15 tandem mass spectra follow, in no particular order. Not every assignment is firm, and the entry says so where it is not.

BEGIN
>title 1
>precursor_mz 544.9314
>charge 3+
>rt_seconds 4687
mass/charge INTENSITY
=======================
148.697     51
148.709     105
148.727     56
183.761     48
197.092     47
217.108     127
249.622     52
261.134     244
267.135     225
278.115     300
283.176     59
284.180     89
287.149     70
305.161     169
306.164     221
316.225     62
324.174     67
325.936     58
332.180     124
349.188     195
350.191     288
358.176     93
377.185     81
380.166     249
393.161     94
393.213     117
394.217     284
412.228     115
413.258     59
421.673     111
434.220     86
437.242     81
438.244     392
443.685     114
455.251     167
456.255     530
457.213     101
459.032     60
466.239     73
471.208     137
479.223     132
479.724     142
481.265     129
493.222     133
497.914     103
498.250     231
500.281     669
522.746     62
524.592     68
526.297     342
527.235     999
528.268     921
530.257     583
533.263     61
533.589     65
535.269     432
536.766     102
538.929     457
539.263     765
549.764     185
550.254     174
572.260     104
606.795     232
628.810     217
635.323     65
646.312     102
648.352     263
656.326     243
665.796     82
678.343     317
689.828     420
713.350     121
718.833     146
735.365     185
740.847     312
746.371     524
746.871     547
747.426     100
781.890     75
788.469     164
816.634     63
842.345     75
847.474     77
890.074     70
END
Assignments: 306.164: y2, 434.220: y3, 535.269: y4, 648.352: y5, 747.426: y6, 572.260: y10^2, 628.810: y11^2, 678.343: y12^2, 735.365: y13^2, 278.115: b2, 377.185: b3, 530.257: b5-NH3, 349.188: a3, 538.929: precursor-H2O^3, 539.263: precursor-NH3^3
Peptide candidates:
1. YNVLGAETVLTQMR plus a calcium ion in place of two protons (+37.947 Da), site not determined - fairly high

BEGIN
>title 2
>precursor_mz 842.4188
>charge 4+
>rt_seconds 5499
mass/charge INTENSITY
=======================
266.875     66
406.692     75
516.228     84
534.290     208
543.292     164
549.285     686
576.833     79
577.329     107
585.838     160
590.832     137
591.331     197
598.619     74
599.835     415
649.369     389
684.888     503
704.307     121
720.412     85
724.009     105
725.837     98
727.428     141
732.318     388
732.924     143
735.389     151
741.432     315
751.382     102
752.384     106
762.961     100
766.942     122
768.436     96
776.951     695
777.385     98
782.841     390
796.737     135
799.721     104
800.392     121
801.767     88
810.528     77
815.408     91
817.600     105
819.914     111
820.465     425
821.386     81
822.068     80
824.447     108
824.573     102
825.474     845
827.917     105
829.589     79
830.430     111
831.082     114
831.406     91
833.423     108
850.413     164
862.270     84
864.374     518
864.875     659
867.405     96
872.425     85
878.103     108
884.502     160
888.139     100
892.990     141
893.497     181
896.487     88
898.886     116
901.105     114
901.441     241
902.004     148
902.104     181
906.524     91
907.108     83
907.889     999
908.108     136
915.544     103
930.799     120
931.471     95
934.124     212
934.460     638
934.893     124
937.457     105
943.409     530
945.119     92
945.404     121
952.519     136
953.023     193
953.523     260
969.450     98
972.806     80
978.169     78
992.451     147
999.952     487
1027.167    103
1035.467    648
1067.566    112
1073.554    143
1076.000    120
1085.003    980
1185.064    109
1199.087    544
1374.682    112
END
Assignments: 549.285: y4, 735.389: y6, 850.413: y7, 732.318: y12^2, 782.841: y13^2, 864.374: y14^2, 907.889: y15^2, 943.409: y16^2, 999.952: y17^2, 1035.467: y18^2, 1085.003: y19^2, 1185.064: y21^2, 884.502: b8, 543.292: b10^2, 599.835: b11^2, 649.369: b12^2, 684.888: b13^2, 741.432: b14^2, 776.951: b15^2, 820.465: b16^2, 902.004: b17^2, 952.519: b18^2, 898.886: y15-H2O^2, 934.893: y16-NH3^2, 1076.000: y19-H2O^2, 1067.566: b10-H2O, 534.290: b10-H2O^2, 590.832: b11-H2O^2, 732.924: b14-NH3^2, 768.436: b15-NH3^2, 892.990: b17-H2O^2, 591.331: b11-H2O^2 isotope, 864.875: y14^2 isotope, 893.497: b17-H2O^2 isotope, 953.023: b18^2 isotope, 953.523: b18^2 2nd isotope
Peptide candidates:
1. FRELPAGINSIVAIASYTGYNQEDSVIM[+15.9949]NR plus a sodium ion in place of a proton (+21.982 Da), site not determined - low

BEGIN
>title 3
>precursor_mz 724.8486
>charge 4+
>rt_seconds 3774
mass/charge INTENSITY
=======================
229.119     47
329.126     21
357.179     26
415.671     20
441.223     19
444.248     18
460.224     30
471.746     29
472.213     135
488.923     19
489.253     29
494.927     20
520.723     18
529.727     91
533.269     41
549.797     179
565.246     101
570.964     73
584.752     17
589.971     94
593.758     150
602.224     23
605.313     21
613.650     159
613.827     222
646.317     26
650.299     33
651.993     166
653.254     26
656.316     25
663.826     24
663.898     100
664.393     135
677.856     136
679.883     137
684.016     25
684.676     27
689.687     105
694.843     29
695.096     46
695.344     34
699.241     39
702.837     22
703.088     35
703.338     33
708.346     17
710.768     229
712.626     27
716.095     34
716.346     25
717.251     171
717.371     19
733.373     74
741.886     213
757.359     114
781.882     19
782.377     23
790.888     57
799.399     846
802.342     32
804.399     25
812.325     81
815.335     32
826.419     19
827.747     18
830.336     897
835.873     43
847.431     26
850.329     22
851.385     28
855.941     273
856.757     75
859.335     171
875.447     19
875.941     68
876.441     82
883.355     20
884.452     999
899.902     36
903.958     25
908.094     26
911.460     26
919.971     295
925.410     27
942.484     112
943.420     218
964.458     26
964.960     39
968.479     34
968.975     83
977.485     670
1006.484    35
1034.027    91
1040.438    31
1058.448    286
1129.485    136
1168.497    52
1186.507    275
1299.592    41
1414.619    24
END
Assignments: 441.223: y3, 717.371: y5, 942.484: y7, 471.746: y7^2, 549.797: y8^2, 613.827: y9^2, 677.856: y10^2, 741.886: y11^2, 494.927: y11^3, 799.399: y12^2, 533.269: y12^3, 855.941: y13^2, 570.964: y13^3, 884.452: y14^2, 589.971: y14^3, 919.971: y15^2, 613.650: y15^3, 977.485: y16^2, 651.993: y16^3, 1034.027: y17^2, 689.687: y17^3, 827.747: y21^3, 856.757: y22^3, 329.126: b2, 602.224: b5, 717.251: b6, 830.336: b7, 415.671: b7^2, 943.420: b8, 472.213: b8^2, 1058.448: b9, 529.727: b9^2, 1129.485: b10, 565.246: b10^2, 1186.507: b11, 593.758: b11^2, 1299.592: b12, 650.299: b12^2, 1414.619: b13, 835.873: b15^2, 899.902: b16^2, 908.094: b23^3, 605.313: y9-NH3^2, 733.373: y11-NH3^2, 790.888: y12-NH3^2, 847.431: y13-NH3^2, 875.447: y14-H2O^2, 875.941: y14-NH3^2, 911.460: y15-NH3^2, 968.479: y16-H2O^2, 968.975: y16-NH3^2, 699.241: b6-H2O, 812.325: b7-H2O, 925.410: b8-H2O, 1040.438: b9-H2O, 520.723: b9-H2O^2, 1168.497: b11-H2O, 584.752: b11-H2O^2, 802.342: a7, 229.119: int DI, 357.179: int LDQ, 876.441: y14-NH3^2 isotope
Peptide candidates:
1. [+27.9949]-YHSADDILDAGLDQQQRPQYIHER - fairly high
Calculated mass: 2895.3536 Da | Bond coverage: 18 of 23

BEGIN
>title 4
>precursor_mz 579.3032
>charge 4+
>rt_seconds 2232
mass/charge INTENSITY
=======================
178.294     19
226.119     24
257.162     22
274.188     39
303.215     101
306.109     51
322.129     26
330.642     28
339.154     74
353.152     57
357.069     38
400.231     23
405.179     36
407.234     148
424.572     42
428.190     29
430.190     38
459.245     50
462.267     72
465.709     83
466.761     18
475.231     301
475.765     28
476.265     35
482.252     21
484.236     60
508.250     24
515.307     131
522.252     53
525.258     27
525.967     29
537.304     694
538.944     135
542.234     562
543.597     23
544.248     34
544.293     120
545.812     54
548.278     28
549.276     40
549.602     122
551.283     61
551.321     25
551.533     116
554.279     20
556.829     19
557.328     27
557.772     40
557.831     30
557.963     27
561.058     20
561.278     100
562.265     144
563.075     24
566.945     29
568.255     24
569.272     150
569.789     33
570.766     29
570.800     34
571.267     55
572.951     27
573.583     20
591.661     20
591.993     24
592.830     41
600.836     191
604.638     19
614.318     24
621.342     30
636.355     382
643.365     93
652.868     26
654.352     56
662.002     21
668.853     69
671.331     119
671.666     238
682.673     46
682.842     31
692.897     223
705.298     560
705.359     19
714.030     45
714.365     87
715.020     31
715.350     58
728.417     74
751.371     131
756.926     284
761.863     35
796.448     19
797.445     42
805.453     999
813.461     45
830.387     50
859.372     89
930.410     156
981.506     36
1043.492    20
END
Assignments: 303.215: y2, 813.461: y7, 407.234: y7^2, 475.765: y8^2, 544.293: y9^2, 600.836: y10^2, 636.355: y11^2, 424.572: y11^3, 692.897: y12^2, 462.267: y12^3, 728.417: y13^2, 756.926: y14^2, 805.453: y15^2, 537.304: y15^3, 591.661: y16^3, 428.190: b3, 542.234: b4, 705.298: b5, 353.152: b5^2, 859.372: b7, 430.190: b7^2, 930.410: b8, 465.709: b8^2, 1043.492: b9, 522.252: b9^2, 557.772: b10^2, 614.318: b11^2, 682.842: b12^2, 751.371: b13^2, 604.638: b16^3, 671.331: b18^3, 714.030: b19^3, 466.761: y8-H2O^2, 796.448: y15-H2O^2, 226.119: int PGA, 459.245: int AIHH, 591.993: y16^3 isotope, 671.666: b18^3 isotope, 714.365: b19^3 isotope
Peptide candidates:
1. [+27.9949]-RDQNYPGAIAIHHPNVAEKR - low

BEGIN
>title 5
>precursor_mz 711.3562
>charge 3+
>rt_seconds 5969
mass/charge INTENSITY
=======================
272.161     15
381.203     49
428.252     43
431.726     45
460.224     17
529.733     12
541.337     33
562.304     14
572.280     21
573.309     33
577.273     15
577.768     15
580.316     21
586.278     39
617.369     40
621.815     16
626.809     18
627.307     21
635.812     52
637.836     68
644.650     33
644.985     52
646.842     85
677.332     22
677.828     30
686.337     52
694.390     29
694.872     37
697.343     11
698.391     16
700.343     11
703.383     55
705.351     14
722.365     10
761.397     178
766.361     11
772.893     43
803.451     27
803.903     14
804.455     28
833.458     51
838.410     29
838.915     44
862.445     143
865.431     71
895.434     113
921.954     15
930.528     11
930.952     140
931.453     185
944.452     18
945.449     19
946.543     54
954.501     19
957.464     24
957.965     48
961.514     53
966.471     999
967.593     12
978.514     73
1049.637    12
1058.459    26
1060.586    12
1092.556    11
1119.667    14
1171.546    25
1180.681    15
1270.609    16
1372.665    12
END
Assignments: 761.397: y6, 381.203: y6^2, 862.445: y7, 431.726: y7^2, 961.514: y8, 722.365: y12^2, 772.893: y13^2, 838.410: y14^2, 895.434: y15^2, 930.952: y16^2, 966.471: y17^2, 644.650: y17^3, 272.161: b3, 1058.459: b10, 1171.546: b11, 1270.609: b12, 921.954: y16-H2O^2, 957.464: y17-H2O^2, 957.965: y17-NH3^2, 705.351: precursor-H2O^3, 460.224: int TPFN, 644.985: y17^3 isotope, 838.915: y14^2 isotope, 931.453: y16^2 isotope
Peptide candidates:
1. SIAANMTFAEIVTPFNIDR and a sodium ion in place of a proton (+21.982 Da), position not fixed by the fragments - fairly high

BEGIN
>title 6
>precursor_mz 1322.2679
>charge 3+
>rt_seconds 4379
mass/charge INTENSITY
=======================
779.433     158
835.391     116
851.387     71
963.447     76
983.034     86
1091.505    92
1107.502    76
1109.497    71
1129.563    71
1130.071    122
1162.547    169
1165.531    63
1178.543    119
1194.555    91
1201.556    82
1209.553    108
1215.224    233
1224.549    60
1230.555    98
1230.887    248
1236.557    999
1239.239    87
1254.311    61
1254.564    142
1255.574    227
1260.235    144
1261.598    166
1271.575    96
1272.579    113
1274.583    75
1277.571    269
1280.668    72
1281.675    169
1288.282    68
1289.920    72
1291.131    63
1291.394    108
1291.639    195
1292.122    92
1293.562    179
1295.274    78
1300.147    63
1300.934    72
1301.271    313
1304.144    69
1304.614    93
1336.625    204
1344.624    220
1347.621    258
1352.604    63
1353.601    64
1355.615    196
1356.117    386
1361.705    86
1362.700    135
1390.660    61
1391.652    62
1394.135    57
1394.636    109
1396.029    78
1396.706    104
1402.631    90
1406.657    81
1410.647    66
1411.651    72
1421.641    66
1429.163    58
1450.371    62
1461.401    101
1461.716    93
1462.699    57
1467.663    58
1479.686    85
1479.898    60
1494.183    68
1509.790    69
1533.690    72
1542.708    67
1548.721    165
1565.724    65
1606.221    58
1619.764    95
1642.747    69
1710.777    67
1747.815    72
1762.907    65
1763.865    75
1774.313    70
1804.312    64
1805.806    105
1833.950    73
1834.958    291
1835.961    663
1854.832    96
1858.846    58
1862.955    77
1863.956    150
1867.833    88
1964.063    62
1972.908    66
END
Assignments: no assignments
Peptide candidates: none found

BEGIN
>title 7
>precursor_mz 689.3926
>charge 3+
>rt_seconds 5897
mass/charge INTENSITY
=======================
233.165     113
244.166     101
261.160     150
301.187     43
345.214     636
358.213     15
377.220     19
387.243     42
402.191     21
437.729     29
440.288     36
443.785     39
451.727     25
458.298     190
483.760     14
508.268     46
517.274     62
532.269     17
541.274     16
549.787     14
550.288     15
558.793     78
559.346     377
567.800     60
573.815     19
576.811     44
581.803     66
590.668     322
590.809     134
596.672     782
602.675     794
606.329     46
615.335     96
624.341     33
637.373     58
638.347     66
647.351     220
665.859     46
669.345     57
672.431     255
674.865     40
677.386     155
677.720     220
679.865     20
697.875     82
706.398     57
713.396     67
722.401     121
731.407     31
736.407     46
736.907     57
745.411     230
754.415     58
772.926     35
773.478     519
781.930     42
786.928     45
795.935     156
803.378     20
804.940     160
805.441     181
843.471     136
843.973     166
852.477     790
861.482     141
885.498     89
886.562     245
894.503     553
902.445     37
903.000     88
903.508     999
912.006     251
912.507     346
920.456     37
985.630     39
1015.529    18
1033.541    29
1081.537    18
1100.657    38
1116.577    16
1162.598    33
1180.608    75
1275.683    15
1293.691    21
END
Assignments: no assignments
Peptide candidates: none found

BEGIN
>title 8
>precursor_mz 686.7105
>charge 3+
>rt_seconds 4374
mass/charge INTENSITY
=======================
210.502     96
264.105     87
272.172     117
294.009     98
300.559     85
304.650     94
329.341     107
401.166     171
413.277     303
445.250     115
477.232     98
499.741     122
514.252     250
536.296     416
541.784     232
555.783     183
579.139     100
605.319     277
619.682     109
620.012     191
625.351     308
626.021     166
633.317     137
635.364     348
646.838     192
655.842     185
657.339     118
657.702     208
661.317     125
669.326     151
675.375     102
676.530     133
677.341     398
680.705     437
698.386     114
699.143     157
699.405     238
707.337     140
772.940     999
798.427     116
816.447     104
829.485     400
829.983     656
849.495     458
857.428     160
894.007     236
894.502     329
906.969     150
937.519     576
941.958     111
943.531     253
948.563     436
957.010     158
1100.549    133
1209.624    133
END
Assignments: 536.296: y4, 635.364: y5, 849.495: y7, 948.563: y8, 699.405: y12^2, 772.940: y13^2, 829.485: y14^2, 894.007: y15^2, 937.519: y16^2, 625.351: y16^3, 657.702: y17^3, 401.166: b4, 514.252: b5, 661.317: b6, 555.783: b10^2, 1209.624: b11, 605.319: b11^2, 655.842: b12^2, 906.969: b16^2, 646.838: b12-H2O^2, 680.705: precursor-H2O^3, 413.277: int VTIV, 477.232: int SELF, 829.983: y14^2 isotope, 894.502: y15^2 isotope
Peptide candidates:
1. SPSELFAQHIVTIVH[+15.9949]HVK - very low
2. SPSELFAQHIVTIVHH[+15.9949]VK - very low
These differ only in where the modification sits.

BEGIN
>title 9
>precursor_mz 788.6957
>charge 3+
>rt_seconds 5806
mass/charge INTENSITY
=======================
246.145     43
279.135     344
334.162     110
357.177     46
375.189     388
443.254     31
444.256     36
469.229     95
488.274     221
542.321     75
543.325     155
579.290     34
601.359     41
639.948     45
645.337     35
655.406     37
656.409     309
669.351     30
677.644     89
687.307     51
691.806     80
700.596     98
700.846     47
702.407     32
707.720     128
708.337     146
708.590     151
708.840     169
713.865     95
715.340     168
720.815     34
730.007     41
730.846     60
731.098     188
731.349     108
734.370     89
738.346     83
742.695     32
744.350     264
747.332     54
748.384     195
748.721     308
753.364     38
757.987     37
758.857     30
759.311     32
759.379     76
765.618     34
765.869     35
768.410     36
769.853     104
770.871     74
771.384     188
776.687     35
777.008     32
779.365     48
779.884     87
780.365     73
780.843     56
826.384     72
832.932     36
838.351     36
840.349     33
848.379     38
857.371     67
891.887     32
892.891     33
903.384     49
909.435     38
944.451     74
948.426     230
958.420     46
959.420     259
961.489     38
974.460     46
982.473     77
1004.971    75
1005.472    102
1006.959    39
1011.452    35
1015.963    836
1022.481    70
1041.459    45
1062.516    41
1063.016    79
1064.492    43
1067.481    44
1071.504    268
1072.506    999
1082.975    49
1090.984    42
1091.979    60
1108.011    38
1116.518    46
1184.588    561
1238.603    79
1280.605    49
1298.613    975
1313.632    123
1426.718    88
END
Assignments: 334.162: y3, 826.384: y7, 982.473: y9, 645.337: b5, 691.806: b11^2, 769.853: b13^2, 838.351: b14^2, 959.420: b16^2, 1015.963: b17^2, 1072.506: b18^2, 542.321: y5-H2O, 771.384: b7-H2O, 1006.959: b17-H2O^2
Peptide candidates:
1. RYLPDGSYEDWGVDELIISD plus a sodium ion in place of a proton (+21.982 Da), site not determined - low

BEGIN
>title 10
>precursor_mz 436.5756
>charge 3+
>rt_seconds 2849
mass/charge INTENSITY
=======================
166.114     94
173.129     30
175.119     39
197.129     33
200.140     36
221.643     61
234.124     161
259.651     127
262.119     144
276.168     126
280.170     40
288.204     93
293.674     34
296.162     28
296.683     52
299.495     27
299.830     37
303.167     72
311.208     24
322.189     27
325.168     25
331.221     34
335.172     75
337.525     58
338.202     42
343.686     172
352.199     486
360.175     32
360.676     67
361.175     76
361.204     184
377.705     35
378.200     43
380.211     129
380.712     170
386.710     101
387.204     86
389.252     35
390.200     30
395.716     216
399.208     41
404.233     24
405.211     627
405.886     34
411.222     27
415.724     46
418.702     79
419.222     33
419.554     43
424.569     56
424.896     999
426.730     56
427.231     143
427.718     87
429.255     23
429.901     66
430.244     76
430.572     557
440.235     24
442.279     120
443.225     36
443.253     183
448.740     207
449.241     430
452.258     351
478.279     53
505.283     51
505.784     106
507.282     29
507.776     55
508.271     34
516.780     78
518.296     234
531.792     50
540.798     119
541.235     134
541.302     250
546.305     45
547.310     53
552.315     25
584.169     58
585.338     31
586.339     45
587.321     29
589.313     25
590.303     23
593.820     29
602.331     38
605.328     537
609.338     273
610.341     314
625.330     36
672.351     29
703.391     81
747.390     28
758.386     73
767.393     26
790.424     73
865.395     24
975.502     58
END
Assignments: 175.119: y1, 276.168: y2, 405.211: y3, 518.296: y4, 259.651: y4^2, 605.328: y5, 303.167: y5^2, 415.724: y7^2, 540.798: y9^2, 478.279: b4, 703.391: b6, 352.199: b6^2, 790.424: b7, 395.716: b7^2, 452.258: b8^2, 516.780: b9^2, 387.204: y3-H2O, 587.321: y5-H2O, 531.792: y9-H2O^2, 343.686: b6-NH3^2, 386.710: b7-H2O^2, 443.253: b8-H2O^2, 507.776: b9-H2O^2, 508.271: b9-NH3^2, 200.140: a2, 430.572: precursor-H2O^3
Peptide candidates:
1. NLHLPQSLETR - high
Calculated mass: 1306.6993 Da | Bond coverage: 7 of 10 | Cleavage: one end was not made by the enzyme

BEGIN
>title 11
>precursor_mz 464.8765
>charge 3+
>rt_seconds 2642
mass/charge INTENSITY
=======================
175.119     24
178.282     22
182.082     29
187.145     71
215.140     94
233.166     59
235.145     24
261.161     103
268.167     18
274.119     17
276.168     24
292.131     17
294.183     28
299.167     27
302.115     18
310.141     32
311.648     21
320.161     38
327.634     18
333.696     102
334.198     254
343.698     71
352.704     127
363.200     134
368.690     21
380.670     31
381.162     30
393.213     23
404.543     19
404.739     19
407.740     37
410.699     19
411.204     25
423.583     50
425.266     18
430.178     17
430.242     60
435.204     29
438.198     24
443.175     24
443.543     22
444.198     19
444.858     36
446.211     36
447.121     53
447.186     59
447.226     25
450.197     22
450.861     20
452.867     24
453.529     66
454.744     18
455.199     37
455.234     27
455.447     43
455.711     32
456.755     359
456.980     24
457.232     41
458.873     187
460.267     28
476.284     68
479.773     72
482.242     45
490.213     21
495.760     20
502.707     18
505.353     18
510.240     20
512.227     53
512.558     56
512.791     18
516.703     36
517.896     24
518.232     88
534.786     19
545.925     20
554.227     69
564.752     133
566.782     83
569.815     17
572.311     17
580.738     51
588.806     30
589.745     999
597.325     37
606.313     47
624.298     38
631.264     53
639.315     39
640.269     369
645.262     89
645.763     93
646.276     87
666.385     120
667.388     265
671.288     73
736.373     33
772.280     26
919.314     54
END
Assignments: 175.119: y1, 276.168: y2, 363.200: y3, 476.284: y4, 380.670: y6^2, 554.227: y9^2, 589.745: y10^2, 640.269: y11^2, 215.140: b2, 580.738: y10-H2O^2, 631.264: y11-H2O^2, 268.167: b3-H2O, 187.145: a2, 443.543: precursor-CH4SO^3, 458.873: precursor-H2O^3
Peptide candidates:
1. ITATMDDM[+15.9949]LSTR and a sodium ion in place of a proton (+21.982 Da), position not fixed by the fragments - medium
2. ITATM[+15.9949]DDMLSTR with a sodium ion in place of a proton (+21.982 Da); the site is not settled - very low
These differ only in where the modification sits.

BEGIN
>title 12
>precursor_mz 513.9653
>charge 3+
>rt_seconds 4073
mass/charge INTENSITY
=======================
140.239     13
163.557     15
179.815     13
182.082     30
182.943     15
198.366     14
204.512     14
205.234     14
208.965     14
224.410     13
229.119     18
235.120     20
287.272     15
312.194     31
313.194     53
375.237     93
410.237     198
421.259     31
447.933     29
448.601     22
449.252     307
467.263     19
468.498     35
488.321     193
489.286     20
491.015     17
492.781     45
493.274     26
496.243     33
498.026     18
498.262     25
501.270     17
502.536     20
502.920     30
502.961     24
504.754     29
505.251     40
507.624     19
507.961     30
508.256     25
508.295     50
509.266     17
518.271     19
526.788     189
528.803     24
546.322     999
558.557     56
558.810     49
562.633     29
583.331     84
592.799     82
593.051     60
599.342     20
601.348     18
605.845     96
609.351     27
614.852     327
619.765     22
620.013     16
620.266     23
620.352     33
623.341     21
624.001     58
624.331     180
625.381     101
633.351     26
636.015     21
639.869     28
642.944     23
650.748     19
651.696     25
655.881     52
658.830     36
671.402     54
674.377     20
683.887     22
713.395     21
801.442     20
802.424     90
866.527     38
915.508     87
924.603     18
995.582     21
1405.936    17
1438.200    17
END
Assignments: 375.237: y3, 488.321: y4, 625.381: y5, 313.194: y5^2, 866.527: y7, 546.322: y9^2, 614.852: y10^2, 410.237: y10^3, 447.933: y11^3, 312.194: b3, 449.252: b4, 802.424: b7, 915.508: b8, 526.788: b9^2, 583.331: b10^2, 639.869: b11^2, 489.286: y8-NH3^2, 605.845: y10-H2O^2, 518.271: b9-NH3^2, 674.377: b12-H2O^2, 421.259: a4, 507.961: precursor-H2O^3, 508.295: precursor-NH3^3, 235.120: int HP, 467.263: int PQQL
Peptide candidates:
1. [+27.9949]-GLLHPQQLHLLSR - medium

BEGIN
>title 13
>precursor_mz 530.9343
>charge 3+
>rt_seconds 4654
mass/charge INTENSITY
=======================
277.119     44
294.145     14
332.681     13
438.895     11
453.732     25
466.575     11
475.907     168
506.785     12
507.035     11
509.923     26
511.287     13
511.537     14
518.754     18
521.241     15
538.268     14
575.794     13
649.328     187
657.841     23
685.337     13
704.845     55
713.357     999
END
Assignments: 294.145: y2, 538.268: y4, 685.337: y5, 332.681: b7^2, 453.732: b9^2, 575.794: b11^2, 649.328: b12^2, 713.357: b13^2, 277.119: y2-NH3, 521.241: y4-NH3, 518.754: b10-NH3^2, 704.845: b13-NH3^2
Peptide candidates:
1. RPAGGPQNQFPFQF - fairly high
Calculated mass: 1589.7739 Da | Bond coverage: 6 of 13 | Cleavage: one end was not made by the enzyme

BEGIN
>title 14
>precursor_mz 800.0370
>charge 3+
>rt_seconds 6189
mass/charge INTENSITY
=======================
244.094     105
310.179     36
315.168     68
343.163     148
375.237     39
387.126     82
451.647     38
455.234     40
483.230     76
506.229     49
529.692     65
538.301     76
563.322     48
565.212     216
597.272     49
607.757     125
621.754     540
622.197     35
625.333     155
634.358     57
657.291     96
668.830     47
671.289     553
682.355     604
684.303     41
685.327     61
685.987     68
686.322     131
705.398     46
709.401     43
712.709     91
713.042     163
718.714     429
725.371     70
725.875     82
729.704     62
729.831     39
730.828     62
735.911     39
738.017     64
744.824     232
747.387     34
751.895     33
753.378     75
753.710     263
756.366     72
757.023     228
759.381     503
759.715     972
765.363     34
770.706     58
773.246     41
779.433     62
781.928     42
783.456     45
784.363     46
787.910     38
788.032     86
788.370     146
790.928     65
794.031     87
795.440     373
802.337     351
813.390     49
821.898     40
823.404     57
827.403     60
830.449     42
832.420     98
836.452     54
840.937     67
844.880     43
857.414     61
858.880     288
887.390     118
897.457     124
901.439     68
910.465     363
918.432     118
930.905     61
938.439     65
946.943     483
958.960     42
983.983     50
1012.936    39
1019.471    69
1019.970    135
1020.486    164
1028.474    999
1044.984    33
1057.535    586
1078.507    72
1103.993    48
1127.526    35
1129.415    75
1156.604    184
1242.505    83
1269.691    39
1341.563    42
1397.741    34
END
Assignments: 375.237: y3, 538.301: y4, 625.333: y5, 682.355: y6, 795.440: y7, 910.465: y8, 1057.535: y9, 1156.604: y10, 1269.691: y11, 1397.741: y13, 1127.526: y21^2, 773.246: b8, 1129.415: b12, 1242.505: b13, 1341.563: b14, 794.031: precursor-H2O^3
Peptide candidates:
1. SGGVY[+79.9663]GGDEVGALVFDIGSYTVR - fairly high
2. S[+79.9663]GGVYGGDEVGALVFDIGSYTVR - very low
These differ only in where the modification sits.
Calculated mass: 2397.0890 Da | Bond coverage: 12 of 22

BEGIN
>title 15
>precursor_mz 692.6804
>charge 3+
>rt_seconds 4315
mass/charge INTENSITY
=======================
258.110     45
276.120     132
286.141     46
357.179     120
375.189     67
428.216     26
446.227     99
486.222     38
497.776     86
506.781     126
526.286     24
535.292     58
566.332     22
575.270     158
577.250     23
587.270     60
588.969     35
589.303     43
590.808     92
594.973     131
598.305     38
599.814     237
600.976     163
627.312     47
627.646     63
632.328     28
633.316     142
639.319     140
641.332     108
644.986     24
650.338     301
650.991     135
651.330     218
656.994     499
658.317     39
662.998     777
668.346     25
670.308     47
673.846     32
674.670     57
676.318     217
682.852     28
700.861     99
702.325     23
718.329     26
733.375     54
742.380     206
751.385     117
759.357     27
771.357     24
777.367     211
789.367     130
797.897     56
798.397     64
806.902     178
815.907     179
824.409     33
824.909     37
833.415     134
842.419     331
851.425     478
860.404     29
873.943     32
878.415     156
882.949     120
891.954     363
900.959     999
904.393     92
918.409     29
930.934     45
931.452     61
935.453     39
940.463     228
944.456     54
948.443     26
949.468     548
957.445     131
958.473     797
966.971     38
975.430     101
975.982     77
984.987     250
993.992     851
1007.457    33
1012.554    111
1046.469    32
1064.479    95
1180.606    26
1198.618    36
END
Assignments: no assignments
Peptide candidates: unknown

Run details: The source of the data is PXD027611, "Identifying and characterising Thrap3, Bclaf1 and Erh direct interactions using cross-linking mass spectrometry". The biological source of the sample is Mus musculus. The sample: strain: mouse embryonic stem cells; material: nuclear extract; treatment: DSSO cross-linking; extract: anti-ARID1A immunoprecipitation, high-pH reversed-phase fractionated. Proteolytic enzyme: trypsin. Peptides were fragmented with CID and the spectra were recorded on Orbitrap Fusion Lumos.